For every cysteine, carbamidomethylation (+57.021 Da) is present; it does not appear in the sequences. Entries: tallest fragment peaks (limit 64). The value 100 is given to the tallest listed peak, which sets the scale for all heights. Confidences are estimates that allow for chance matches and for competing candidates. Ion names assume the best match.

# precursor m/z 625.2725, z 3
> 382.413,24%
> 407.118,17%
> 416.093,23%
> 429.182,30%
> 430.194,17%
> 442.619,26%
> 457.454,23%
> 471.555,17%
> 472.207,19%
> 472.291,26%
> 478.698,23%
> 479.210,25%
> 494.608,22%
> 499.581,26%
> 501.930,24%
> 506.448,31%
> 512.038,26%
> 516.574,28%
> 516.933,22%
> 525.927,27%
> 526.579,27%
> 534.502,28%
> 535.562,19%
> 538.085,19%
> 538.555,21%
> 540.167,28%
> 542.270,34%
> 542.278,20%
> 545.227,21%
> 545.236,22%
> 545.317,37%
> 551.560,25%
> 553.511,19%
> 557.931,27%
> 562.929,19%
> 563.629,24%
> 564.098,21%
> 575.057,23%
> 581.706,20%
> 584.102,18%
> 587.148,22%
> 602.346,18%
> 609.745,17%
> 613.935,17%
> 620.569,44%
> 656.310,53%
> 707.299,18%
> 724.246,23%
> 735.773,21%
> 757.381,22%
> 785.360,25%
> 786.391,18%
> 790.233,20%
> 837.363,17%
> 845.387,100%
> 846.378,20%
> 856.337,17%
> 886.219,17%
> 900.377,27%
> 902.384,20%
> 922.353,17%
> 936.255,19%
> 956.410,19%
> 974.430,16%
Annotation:
m/z 602.346: y_5
m/z 845.387: y_6
m/z 974.430: y_7
m/z 545.227: y_8++
m/z 609.745: y_9++
m/z 429.182: b_3
m/z 542.270: b_4
m/z 656.310: b_5
m/z 785.360: b_6
m/z 900.377: b_7
m/z 956.410: y_7-H2O
m/z 478.698: y_7-H2O++
Top hit: HQYINEDEY(+79.97)EVNLK
Certainty: 0.99
Elemental formula: C79H117N20O31P
Calculated mass: 1872.7931 Da
Precursor error: +1.4 ppm
Matched intensity: 25%
Cleavages seen: 7 of 13
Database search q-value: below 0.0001

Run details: The material is from Homo sapiens. Sample details: strain: HEK293T; material: cell lysate; extract: TiO2 phosphopeptide enrichment. Proteins were cut into peptides with trypsin.